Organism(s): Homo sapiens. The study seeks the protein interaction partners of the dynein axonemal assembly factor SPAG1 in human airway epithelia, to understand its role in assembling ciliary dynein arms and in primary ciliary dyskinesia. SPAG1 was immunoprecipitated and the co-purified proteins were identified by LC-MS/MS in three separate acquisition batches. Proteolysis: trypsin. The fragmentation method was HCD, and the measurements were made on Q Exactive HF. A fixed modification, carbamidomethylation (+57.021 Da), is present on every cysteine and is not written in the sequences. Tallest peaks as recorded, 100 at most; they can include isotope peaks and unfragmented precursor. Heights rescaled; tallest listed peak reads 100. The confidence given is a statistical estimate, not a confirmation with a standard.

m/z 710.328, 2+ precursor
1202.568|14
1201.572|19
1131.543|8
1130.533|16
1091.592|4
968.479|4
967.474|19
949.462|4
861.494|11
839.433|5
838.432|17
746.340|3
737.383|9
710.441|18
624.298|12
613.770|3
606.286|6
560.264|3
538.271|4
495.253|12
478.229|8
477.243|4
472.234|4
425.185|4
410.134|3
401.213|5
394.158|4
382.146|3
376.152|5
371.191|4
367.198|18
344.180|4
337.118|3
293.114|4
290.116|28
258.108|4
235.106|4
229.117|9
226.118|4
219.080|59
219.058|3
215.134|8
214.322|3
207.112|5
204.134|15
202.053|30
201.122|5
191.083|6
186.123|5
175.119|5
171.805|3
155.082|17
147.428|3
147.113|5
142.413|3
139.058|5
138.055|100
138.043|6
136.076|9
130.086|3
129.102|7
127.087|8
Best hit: AM(+15.99)AYETLEQYGK
ID confidence: 0.99
Other candidates: none close
Modifications: oxidation on M2
Formula: C62H94N14O22S
Theoretical neutral mass: 1418.6388 Da
Cleavages seen: 10 of 11
Identified fragments: 147.113 [y1] | 204.134 [y2] | 367.198 [y3] | 495.253 [y4] | 624.298 [y5] | 737.383 [y6] | 838.432 [y7] | 967.474 [y8] | 1130.533 [y9] | 1201.572 [y10] | 219.080 [b2] | 290.116 [b3] | 129.102 [y1-H2O] | 130.086 [y1-NH3] | 186.123 [y2-H2O] | 477.243 [y4-H2O] | 478.229 [y4-NH3] | 606.286 [y5-H2O] | 949.462 [y8-H2O] | 155.082 [b2-CH4SO] | 226.118 [b3-CH4SO] | 191.083 [a2] | 207.112 [int. AY-CO] | 235.106 [int. AY] | 258.108 [int. EQ] | 293.114 [int. YE] | 344.180 [int. ETL] | 371.191 [int. LEQ] | 376.152 [int. YET-H2O] | 382.146 [int. M(+15.99)AY] | 394.158 [int. YET] | 136.076 [imm(Y)] | 839.433 [y7+i] | 968.479 [y8+i] | 1131.543 [y9+i] | 1202.568 [y10+i]